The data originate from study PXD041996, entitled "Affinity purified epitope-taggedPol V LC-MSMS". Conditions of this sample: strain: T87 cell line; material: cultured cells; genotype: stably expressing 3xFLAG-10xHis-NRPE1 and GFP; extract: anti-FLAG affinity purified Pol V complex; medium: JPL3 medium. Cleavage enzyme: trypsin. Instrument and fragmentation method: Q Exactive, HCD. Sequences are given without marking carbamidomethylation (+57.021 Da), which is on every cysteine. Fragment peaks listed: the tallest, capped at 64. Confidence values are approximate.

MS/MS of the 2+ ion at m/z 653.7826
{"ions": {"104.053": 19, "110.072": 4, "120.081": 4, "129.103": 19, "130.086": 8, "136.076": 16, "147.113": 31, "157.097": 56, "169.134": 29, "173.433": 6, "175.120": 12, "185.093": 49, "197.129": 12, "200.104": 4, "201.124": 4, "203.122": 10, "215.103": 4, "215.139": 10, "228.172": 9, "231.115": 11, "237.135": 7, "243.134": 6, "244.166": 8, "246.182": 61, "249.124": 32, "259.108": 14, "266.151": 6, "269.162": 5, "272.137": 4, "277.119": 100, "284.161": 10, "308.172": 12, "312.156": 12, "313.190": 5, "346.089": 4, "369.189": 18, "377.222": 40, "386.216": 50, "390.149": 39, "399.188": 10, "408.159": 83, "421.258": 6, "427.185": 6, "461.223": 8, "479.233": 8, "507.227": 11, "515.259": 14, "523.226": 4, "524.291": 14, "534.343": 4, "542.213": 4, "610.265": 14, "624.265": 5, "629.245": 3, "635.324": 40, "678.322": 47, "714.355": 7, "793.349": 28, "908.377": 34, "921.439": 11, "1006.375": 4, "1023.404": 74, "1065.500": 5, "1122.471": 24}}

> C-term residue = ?
Arginine, written R.

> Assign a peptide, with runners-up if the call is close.
  SPVDDDYEPNR: 99%

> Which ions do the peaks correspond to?
175.120 y1, 386.216 y3, 515.259 y4, 678.322 y5, 793.349 y6, 908.377 y7, 1023.404 y8, 1122.471 y9, 610.265 y10²⁺, 185.093 b2, 284.161 b3, 399.188 b4, 629.245 b6, 272.137 y2-NH3, 369.189 y3-NH3, 1006.375 y8-NH3, 266.151 b3-H2O, 157.097 a2, 312.156 internal-PVD, 346.089 internal-DDD, 427.185 internal-PVDD, 542.213 internal-PVDDD, 136.076 imm Y

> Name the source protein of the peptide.
Serine/arginine-rich splicing factor RS2Z33 (RS2Z33, Q8VYA5), residues 271 to 281; it is shared, with other genes numbering 2.

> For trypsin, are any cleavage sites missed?
None present.

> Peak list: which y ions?
y1, y3, y4, y5, y6, y7, y8, y9 and y10.